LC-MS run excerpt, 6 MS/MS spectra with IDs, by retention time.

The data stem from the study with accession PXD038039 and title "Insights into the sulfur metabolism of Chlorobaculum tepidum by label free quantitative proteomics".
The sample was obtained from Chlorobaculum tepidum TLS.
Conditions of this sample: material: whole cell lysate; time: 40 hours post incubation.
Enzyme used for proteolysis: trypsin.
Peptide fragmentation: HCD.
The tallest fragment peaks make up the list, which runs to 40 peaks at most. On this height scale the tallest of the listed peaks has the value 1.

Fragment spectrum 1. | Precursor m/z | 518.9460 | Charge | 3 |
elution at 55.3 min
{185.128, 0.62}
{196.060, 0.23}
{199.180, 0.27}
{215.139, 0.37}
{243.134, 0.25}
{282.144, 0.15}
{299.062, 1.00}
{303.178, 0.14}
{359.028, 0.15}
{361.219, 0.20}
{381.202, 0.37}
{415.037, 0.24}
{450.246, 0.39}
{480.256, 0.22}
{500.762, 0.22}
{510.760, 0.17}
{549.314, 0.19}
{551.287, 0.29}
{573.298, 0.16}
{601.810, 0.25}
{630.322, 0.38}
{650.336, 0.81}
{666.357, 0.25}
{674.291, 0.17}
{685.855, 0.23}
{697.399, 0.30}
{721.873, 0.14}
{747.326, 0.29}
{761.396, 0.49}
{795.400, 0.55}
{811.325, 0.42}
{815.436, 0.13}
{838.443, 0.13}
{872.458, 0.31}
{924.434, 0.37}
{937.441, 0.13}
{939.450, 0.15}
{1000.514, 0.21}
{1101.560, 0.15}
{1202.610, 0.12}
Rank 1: IAAPTTGAGGKGPDVSR
P(correct): 99%
PTMs: none; Elemental formula: C65H111N21O23; Intensity explained: 35%; Residues the ladder does not order: I1-A2, G7-A8, G10-K11, P13-D14, V15-R17
Fragment annotation:
| m/z | ion |
|---|---|
| 185.13 | b2 |
| 361.22 | y3 |
| 500.76 | y11 2+ |
| 551.29 | y12 2+ |
| 573.30 | y5 |
| 601.81 | y13 2+ |
| 630.32 | y6 |
| 650.34 | y14 2+ |
| 685.86 | y15 2+ |
| 815.44 | y8 |
| 872.46 | y9 |
| 1000.51 | y11 |
| 1101.56 | y12 |
| 1202.61 | y13 |

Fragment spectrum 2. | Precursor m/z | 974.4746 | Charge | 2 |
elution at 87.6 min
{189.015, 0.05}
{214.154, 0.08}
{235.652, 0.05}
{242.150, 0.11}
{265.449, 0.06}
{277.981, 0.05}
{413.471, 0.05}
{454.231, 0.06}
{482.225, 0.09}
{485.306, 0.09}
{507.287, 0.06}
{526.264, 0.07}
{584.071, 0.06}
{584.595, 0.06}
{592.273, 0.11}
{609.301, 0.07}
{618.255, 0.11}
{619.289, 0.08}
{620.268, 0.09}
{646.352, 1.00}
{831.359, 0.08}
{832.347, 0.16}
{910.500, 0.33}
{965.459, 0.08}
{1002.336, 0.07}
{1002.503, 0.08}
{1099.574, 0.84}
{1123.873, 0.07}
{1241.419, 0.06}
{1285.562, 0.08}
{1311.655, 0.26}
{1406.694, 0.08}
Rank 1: QLEEHPDPQLDPISSSR
P(correct): 90%
PTMs: none; Elemental formula: C82H130N24O31; Intensity explained: 64%; Residues the ladder does not order: Q1-L2, E3-H5, P6-D7, P8-D11, P12-R17
Fragment annotation:
| m/z | ion |
|---|---|
| 214.15 | a2 |
| 242.15 | b2 |
| 454.23 | internal-DPQL |
| 482.23 | b4-H2O |
| 619.29 | b5-H2O |
| 620.27 | b5-NH3 |
| 646.35 | y6 |
| 831.36 | b7-H2O |
| 832.35 | b7-NH3 |
| 1099.57 | y10 |
| 1285.56 | b11-NH3 |
| 1311.66 | y12 |

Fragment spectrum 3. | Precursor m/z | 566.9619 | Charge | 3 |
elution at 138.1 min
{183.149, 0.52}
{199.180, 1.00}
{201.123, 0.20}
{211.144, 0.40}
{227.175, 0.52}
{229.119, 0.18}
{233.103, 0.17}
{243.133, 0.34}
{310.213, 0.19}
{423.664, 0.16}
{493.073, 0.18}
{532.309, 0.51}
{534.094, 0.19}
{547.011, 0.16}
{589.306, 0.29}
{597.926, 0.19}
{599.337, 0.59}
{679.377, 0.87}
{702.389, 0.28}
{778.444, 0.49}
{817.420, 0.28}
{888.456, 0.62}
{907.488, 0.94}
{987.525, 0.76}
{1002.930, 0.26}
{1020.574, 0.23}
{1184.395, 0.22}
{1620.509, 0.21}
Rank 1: DGIDTPLVADIHFSAK
P(correct): 90%
PTMs: none; Elemental formula: C76H119N19O25; Intensity explained: 29%; Residues the ladder does not order: D1-T5, P6-L7, H12-K16
Fragment annotation:
| m/z | ion |
|---|---|
| 201.12 | y2-NH3 |
| 310.21 | internal-PLV |
| 589.31 | y5 |
| 599.34 | y11 2+ |
| 702.39 | y6 |
| 817.42 | y7 |
| 888.46 | y8 |
| 987.53 | y9 |
Probable co-eluting peptide: ILEVFGTLGGK, 2+, precursor 567.33. Ions: b2 227.18, y6 532.31, y7 679.38, y8 778.44, y9 907.49, y10 1020.57

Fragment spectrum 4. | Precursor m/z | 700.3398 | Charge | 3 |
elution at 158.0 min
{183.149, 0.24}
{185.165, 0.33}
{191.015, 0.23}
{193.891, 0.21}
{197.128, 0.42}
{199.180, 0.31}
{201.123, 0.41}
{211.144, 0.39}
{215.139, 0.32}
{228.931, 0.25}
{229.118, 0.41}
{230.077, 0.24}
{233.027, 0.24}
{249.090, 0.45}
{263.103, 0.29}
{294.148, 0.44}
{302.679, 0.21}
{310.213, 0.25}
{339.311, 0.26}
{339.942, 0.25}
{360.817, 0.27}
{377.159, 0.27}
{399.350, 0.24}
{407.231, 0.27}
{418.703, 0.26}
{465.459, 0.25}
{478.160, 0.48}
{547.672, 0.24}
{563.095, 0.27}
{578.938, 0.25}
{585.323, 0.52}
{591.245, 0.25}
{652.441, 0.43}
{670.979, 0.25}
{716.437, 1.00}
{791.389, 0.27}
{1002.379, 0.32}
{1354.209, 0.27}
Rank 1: M[Oxidation]TNDIFDISDNTPLVLM[Oxidation]K
P(correct): 90%
PTMs: oxidation on M1 and oxidation on M17; Elemental formula: C90H147N21O32S2; Intensity explained: 29%; Residues the ladder does not order: M1-T2, N3-D4, F6-T12, P13-V15, M17-K18
Fragment annotation:
| m/z | ion |
|---|---|
| 249.09 | b2 |
| 294.15 | y2 |
| 310.21 | internal-PLV |
| 407.23 | y3 |
| 478.16 | b4 |
| 591.25 | b5 |
| 652.44 | y6-CH4SO |
| 716.44 | y6 |

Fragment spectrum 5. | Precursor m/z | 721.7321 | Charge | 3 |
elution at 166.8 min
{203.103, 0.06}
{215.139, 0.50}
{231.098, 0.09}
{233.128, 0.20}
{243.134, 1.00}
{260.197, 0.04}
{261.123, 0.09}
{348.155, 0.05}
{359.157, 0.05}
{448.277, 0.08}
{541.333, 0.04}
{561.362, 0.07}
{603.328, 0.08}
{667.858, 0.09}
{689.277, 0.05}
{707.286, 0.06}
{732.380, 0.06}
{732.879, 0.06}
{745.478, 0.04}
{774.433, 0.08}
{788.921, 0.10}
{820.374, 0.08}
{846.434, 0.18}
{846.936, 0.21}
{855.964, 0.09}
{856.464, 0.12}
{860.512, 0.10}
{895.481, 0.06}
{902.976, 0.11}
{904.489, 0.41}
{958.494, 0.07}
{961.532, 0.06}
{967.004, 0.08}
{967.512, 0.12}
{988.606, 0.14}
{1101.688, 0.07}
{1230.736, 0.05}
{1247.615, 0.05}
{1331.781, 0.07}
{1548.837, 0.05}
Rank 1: IEIPYSETEIKDAIISTIK
P(correct): 99%
PTMs: none; Elemental formula: C98H163N21O33; Intensity explained: 71%; Residues the ladder does not order: I1-E2, S6-E7, A13-I14, S16-T17, I18-K19
Fragment annotation:
| m/z | ion |
|---|---|
| 203.10 | internal-ET-CO |
| 215.14 | a2 |
| 231.10 | internal-ET |
| 233.13 | internal-PY-CO |
| 243.13 | b2 |
| 260.20 | y2 |
| 261.12 | internal-PY |
| 348.16 | internal-PYS |
| 448.28 | y4 |
| 561.36 | y5 |
| 603.33 | y16 3+ |
| 707.29 | internal-PYSETE |
| 745.48 | y7 |
| 774.43 | y14 2+ |
| 855.96 | y15 2+ |
| 856.46 | y15 2+ isotope |
| 860.51 | y8 |
| 895.48 | y16-H2O 2+ |
| 904.49 | y16 2+ |
| 988.61 | y9 |
| 1101.69 | y10 |
| 1230.74 | y11 |
| 1331.78 | y12 |

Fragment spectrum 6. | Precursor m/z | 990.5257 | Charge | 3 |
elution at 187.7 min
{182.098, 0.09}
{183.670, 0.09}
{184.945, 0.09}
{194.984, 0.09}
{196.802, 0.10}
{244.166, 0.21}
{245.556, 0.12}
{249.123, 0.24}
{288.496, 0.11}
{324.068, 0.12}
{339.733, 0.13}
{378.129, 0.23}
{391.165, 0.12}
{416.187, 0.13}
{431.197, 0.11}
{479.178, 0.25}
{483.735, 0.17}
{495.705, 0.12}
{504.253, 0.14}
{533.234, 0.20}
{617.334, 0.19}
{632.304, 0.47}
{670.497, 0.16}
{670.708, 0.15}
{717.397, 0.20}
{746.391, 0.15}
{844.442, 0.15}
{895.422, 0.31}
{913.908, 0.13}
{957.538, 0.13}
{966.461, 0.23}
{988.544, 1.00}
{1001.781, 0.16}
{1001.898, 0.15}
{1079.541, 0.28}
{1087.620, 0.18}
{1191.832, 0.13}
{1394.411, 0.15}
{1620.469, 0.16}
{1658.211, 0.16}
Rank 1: M[Oxidation]DKILYDALTFDDVLLVPAYSNVLPK
P(correct): 90%
PTMs: oxidation on M1; Elemental formula: C138H217N29O41S; Intensity explained: 53%; Residues the ladder does not order: M1-K3, Y6-D7, T10-L16, P18-L24, P25-K26
Fragment annotation:
| m/z | ion |
|---|---|
| 244.17 | y2 |
| 378.13 | internal-FDD |
| 391.17 | b3 |
| 479.18 | internal-TFDD |
| 483.74 | b8 2+ |
| 504.25 | b4 |
| 533.23 | internal-PAYSN |
| 617.33 | b5 |
| 632.30 | internal-PAYSNV |
| 895.42 | b7 |
| 966.46 | b8 |
| 988.54 | y9 |
| 1079.54 | b9 |
| 1087.62 | y10 |